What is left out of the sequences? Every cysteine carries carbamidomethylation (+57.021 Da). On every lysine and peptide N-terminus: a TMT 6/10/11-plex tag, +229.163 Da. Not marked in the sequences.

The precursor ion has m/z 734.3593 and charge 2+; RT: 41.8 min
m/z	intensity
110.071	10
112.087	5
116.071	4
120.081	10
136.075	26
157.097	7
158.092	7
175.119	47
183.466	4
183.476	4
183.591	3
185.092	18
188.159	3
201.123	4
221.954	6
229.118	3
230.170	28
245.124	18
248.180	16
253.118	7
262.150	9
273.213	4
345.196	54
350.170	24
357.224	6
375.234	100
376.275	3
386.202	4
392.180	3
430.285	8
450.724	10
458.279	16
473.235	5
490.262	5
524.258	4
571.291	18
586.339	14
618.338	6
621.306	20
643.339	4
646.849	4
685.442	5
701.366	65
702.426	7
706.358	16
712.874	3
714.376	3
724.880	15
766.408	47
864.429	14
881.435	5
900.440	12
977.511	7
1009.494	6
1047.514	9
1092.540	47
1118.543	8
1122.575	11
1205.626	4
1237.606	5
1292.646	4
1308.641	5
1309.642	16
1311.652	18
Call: HFEAGEFAPSF
Probability correct: 85%
Could also be: none found
Elemental formula: C67[13C]4H95N14[15N]O19; Calculated monoisotopic mass: 1466.7033 Da; Matched intensity: 15%; Bond coverage: 7 of 10; Protein match: cytochrome-c3 hydrogenase (DQK91_07030, A0A6P1ZIM3); Position in protein: 243-253; Organism: Oceanidesulfovibrio marinus; Neutral mass: 1466.704 Da; Order taken from the database: H1-E3, S10-F11
Peak labels: 230.170 -> cleaved tag | 350.170 -> y3 | 900.440 -> b6 | 120.081 -> imm(F) | 110.071 -> imm(H) | 450.724 -> b6^2 | 1047.514 -> b7 | 1118.543 -> b8 | 253.118 -> y2 | 524.258 -> b7^2 | 643.339 -> b3 | 386.202 -> b5^2 | 714.376 -> b4

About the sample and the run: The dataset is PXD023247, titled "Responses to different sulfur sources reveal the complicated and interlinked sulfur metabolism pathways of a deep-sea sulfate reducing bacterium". organism=Oceanidesulfovibrio marinus. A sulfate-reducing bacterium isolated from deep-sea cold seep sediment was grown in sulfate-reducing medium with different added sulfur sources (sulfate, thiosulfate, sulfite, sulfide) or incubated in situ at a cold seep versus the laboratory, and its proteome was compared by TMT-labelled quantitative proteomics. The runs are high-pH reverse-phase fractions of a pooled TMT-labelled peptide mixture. Digested with trypsin. Fragment spectra were generated by HCD and measured on Q Exactive Plus.